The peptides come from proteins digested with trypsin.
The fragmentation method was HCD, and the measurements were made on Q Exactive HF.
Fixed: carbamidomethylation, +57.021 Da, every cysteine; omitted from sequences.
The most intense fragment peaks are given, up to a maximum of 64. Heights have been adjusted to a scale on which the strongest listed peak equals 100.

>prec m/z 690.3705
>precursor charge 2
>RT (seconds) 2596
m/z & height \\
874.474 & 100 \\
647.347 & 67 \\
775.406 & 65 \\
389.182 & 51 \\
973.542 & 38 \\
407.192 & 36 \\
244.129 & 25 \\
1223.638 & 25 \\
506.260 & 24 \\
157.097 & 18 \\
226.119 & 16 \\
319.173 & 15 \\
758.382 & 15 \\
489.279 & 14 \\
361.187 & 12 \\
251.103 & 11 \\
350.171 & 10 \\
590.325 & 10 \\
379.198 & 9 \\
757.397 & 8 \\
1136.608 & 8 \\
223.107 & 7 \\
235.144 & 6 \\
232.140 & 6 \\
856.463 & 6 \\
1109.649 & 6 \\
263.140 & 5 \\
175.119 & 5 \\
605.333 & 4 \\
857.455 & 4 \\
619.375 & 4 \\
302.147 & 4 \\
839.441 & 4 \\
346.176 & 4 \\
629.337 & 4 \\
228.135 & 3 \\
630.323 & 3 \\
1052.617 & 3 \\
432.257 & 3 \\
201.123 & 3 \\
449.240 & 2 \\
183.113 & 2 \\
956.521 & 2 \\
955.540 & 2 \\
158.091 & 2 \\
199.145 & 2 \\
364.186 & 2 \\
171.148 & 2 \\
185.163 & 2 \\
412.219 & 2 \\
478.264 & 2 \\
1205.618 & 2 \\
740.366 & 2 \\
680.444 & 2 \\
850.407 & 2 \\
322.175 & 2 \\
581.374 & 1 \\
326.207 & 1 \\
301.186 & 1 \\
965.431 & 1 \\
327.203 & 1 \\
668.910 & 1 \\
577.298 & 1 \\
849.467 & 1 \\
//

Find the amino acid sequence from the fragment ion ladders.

The precursor's neutral mass is 1378.726 Da, given m/z 690.3705 and charge 2+.

y series (read from the C-terminus; start 19.018, water plus a proton):
y1 175.119: +156.101 = R
y2 232.140: +57.021 = G
y3 319.173: +87.033 = S
y4 432.257: +113.084 = L/I
y5 489.279: +57.022 = G
y6 590.325: +101.046 = T
y7 647.347: +57.022 = G
y8 775.406: +128.059 = Q
y9 874.474: +99.068 = V
y10 973.542: +99.068 = V
y11 1136.608: +163.066 = Y
y12 1223.638: +87.030 = S
The last y ion falls 156.10 short of MH+, which corresponds to a gap, perhaps R, or G + V

Here is the b series, read from the N-terminus and starting from a proton (1.007):
b(n) 157.097: +156.090 = a gap, perhaps R, or G + V
b(n) 244.129: +87.032 = S
b(n) 407.192: +163.063 = Y
b(n) 506.260: +99.068 = V
b(n) 605.333: +99.073 = V
b(n) 1205.618: +600.285 = a stretch that the mass alone does not identify
MH+ less water exceeds the last b ion by 156.11, corresponding to R

Together the steps give {156.090}SYVVQGTGLSGR, with each open stretch written as its mass. Each L may be isoleucine.

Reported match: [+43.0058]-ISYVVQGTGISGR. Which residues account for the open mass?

156.090 = [+43.0058]-I (calculated 156.090)
Peptide mass: 1378.720 Da (calculated).

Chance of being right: 0.90
Ion assignments:
y1	175.119
y2	232.140
y3	319.173
y4	432.257
y5	489.279
y6	590.325
y7	647.347
y8	775.406
y9	874.474
y10	973.542
y11	1136.608
y12	1223.638
b1	157.097
b2	244.129
b3	407.192
b4	506.260
b5	605.333
b12	1205.618
y1-17	158.091
y3-17	302.147
y7-18	629.337
y7-17	630.323
y8-18	757.397
y8-17	758.382
y9-18	856.463
y9-17	857.455
y10-18	955.540
y10-17	956.521
y10-18(2+)	478.264
b2-18	226.119
b3-18	389.182
a3	379.198
int. VV-28	171.148
int. IS-18	183.113
int. VV	199.145
int. IS	201.123
int. SY-28	223.107
int. VQ	228.135
int. YV-28	235.144
int. SY	251.103
int. YV	263.140
int. VVQ	327.203
int. SYV	350.171
int. SYVV	449.240